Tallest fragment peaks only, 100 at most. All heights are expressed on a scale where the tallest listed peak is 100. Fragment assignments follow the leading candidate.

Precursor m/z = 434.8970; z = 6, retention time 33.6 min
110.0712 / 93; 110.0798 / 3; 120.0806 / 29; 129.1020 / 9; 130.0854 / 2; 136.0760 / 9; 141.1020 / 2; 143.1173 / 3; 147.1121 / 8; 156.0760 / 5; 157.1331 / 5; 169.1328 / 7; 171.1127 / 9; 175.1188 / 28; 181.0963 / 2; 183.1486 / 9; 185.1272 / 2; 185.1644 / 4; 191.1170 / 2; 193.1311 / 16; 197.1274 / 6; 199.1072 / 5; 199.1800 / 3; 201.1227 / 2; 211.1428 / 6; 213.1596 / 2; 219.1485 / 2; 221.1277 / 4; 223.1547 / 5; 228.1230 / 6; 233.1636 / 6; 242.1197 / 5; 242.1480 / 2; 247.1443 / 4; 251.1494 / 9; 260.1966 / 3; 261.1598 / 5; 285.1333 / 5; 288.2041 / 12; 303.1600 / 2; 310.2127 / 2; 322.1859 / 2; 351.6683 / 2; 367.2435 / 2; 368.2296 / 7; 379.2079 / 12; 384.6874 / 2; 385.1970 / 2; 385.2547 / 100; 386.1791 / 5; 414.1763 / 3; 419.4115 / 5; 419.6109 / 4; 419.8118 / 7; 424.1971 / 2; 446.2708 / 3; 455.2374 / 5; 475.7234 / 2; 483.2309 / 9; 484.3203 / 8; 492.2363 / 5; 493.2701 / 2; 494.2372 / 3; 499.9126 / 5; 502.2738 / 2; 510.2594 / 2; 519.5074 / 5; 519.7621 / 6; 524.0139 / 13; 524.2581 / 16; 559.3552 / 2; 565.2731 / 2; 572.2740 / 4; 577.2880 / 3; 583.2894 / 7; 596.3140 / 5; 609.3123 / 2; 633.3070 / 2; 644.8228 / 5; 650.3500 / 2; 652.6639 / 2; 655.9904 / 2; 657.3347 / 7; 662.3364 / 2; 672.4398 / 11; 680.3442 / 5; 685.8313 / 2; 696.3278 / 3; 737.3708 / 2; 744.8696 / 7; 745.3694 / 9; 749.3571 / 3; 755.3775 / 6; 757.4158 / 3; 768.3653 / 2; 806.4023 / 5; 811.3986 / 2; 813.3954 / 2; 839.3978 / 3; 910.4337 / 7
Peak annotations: 175.1188 y1 +R | 288.2041 y2 +L | 385.2547 y3 +P | 193.1311 y3²⁺ | 484.3203 y4 +V | 502.2738 y9²⁺ | 199.1072 b2 +PT | 483.2309 b4 +FH | 242.1197 b4²⁺ | 596.3140 b5 +L | 768.3653 b7 +GD | 384.6874 b7²⁺ | 839.3978 b8 +A | 910.4337 b9 +A | 524.2581 b10²⁺ +H | 644.8228 b12²⁺ +LQ | 680.3442 b13²⁺ +A | 744.8696 b14²⁺ +E | 367.2435 y3-H2O | 368.2296 y3-NH3 | 493.2701 y9-H2O²⁺ | 650.3500 y12-NH3²⁺ | 181.0963 b2-H2O | 171.1127 a2 | 455.2374 a4 | 811.3986 a8 | 169.1328 internal VP-CO | 183.1486 internal PL-CO | 197.1274 internal VP | 211.1428 internal PL | 223.1547 internal HL-CO | 242.1480 internal LQ | 251.1494 internal HL | 285.1333 internal FH | 310.2127 internal VPL | 322.1859 internal AHL | 379.2079 internal HLQ | 386.1791 internal TFH | 110.0712 imm(H) | 120.0806 imm(F) | 745.3694 b14²⁺ isotope
Possible identities:
1. PTFHLGDAAHLQAEIHTGSHVPLR (prob. 99%)
Modifications: none; Error: +1.0 ppm; Matched intensity: 67%; Bond coverage: 15 of 23

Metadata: Conditions of this sample: run type: standard; material: synthetic tryptic peptide pool. Instrument: Orbitrap Fusion ETD; fragmentation: HCD. These are synthetic peptides, not a digest.